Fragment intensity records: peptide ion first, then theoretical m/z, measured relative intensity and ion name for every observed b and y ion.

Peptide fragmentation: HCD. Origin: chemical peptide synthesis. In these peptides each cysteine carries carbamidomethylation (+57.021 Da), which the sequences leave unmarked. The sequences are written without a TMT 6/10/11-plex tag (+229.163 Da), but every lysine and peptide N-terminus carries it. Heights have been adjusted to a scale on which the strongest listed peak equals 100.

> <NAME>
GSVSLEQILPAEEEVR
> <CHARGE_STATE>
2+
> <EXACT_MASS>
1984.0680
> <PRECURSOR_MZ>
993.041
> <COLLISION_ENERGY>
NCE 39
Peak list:
175.119 80 "y1"
274.187 100 "y2"
287.192 32 "b1"
374.224 82 "b2"
403.230 30 "y3"
473.292 58 "b3"
532.273 35 "y4"
560.324 69 "b4"
661.315 6 "y5"
673.408 35 "b5"
732.352 5 "y6"
802.451 51 "b6"
829.405 61 "y7"
930.509 73 "b7"
942.489 27 "y8"
1043.593 37 "b8"
1055.573 13 "y9"
1156.677 26 "b9"
1183.632 15 "y10"
1312.674 13 "y11"
1425.758 6 "y12"
1512.790 8 "y13"
1611.859 1 "y14"

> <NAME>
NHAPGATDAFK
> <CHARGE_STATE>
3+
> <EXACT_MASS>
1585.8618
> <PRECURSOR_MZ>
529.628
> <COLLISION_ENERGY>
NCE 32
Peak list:
241.140 20 "b2++"
262.176 2 "y2++"
276.658 24 "b3++"
325.185 5 "b4++"
344.213 9 "b1"
353.695 35 "b5++"
376.276 45 "y1"
389.214 23 "b6++"
439.738 5 "b7++"
481.272 50 "b2"
497.251 47 "b8++"
518.287 34 "y8++"
523.344 63 "y2"
532.770 14 "b9++"
552.309 100 "b3"
553.806 2 "y9++"
594.381 49 "y3"
706.383 6 "b5"
709.408 44 "y4"
777.421 8 "b6"
810.456 24 "y5"
878.468 2 "b7"
881.493 7 "y6"
938.514 13 "y7"
993.495 2 "b8"
1035.567 10 "y8"
1064.532 1 "b9"

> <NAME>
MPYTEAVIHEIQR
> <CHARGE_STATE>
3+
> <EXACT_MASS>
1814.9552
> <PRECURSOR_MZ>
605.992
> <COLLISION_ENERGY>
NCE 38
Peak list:
175.119 26 "y1"
303.178 7 "y2"
341.685 74 "y5++"
361.211 59 "b1"
398.227 13 "y6++"
416.262 33 "y3"
447.761 3 "y7++"
458.263 6 "b2"
483.280 5 "y8++"
545.304 64 "y4"
598.325 3 "y10++"
621.327 36 "b3"
636.336 3 "b9++"
682.363 100 "y5"
700.858 4 "b10++"
722.374 24 "b4"
728.383 4 "y12++"
795.447 54 "y6"
851.417 46 "b5"
894.516 20 "y7"
922.454 56 "b6"
965.553 13 "y8"
1021.523 22 "b7"
1094.595 5 "y9"
1134.607 6 "b8"
1195.643 3 "y10"

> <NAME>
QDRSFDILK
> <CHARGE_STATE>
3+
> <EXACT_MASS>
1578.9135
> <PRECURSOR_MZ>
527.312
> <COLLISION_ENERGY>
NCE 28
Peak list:
120.081 5 "immonium F"
315.182 9 "b3++"
358.698 4 "b4++"
376.276 22 "y1"
473.256 9 "b2"
489.360 20 "y2"
489.746 100 "b6++"
546.288 7 "b7++"
554.340 7 "y7++"
602.444 40 "y3"
602.830 4 "b8++"
611.853 6 "y8++"
717.471 3 "y4"

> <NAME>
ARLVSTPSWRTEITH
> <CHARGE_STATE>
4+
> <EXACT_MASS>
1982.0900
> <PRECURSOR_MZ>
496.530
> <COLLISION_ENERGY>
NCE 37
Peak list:
156.077 100 "y1"
229.158 9 "b2++"
257.124 12 "y2"
285.700 2 "b3++"
301.207 1 "b1"
335.234 1 "b4++"
370.208 1 "y3"
378.750 3 "b5++"
429.274 11 "b6++"
461.940 6 "b10+++"
495.623 3 "b11+++"
521.316 12 "b8++"
538.637 54 "b12+++"
563.786 4 "y9++"
576.332 12 "b13+++"
610.014 18 "b14+++"
614.356 2 "b9++"
807.452 3 "b12++"

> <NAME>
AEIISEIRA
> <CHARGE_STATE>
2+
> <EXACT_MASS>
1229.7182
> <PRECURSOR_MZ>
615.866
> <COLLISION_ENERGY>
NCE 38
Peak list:
246.156 6 "y2"
301.207 23 "b1"
359.240 100 "y3"
430.250 39 "b2"
488.283 2 "y4"
543.334 40 "b3"
571.343 22 "b8++"
575.315 7 "y5"
656.418 32 "b4"
688.399 9 "y6"
743.450 22 "b5"
801.483 12 "y7"
872.493 49 "b6"
930.525 12 "y8"
985.577 5 "b7"

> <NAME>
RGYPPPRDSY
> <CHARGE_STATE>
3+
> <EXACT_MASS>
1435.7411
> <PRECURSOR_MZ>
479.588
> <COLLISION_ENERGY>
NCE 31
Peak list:
182.081 28 "y1"
193.639 11 "b1++"
222.150 21 "b2++"
269.113 8 "y2"
303.682 35 "b3++"
352.208 54 "b4++"
367.677 10 "y6++"
400.734 28 "b5++"
416.203 24 "y7++"
443.293 3 "b2"
449.261 4 "b6++"
606.356 15 "b3"
637.294 56 "y5"
734.347 100 "y6"
831.400 71 "y7"
994.463 11 "y8"
1051.484 6 "y9"